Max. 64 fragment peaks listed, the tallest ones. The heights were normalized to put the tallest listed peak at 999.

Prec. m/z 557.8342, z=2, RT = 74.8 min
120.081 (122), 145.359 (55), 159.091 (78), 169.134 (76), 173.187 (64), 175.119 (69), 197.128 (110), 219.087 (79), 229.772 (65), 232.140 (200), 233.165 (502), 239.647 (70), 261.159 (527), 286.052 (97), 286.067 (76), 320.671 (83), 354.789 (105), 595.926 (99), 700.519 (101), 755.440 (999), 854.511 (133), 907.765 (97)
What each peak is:
m/z 120.08: imm(F)
m/z 169.13: internal VP-CO
m/z 175.12: y1
m/z 197.13: internal VP
m/z 232.14: y2
m/z 233.17: a2
m/z 261.16: b2
m/z 755.44: y7
m/z 854.51: y8
Sequences that fit: {"LFVPVVIDGR": "90%"}
PTMs: none
Formula: C53H87N13O13
Theoretical neutral mass: 1113.6546 Da
Intensity explained: 72%
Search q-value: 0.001
Organism: Candidatus Thiodictyon

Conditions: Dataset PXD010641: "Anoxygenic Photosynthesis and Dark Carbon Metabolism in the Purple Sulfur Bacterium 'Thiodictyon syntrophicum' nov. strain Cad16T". Material from Candidatus Thiodictyon syntrophicum str. Cad16 was analysed. Sample conditions: strain: Cad16T; genome: GCA_002813775.1; material: cells from in situ dialysis bag culture; medium: autotrophic Pfennig's medium II; setting: Lake Cadagno chemocline, in situ. The peptides result from digestion with trypsin. MS instrument: Q Exactive | fragmentation: HCD.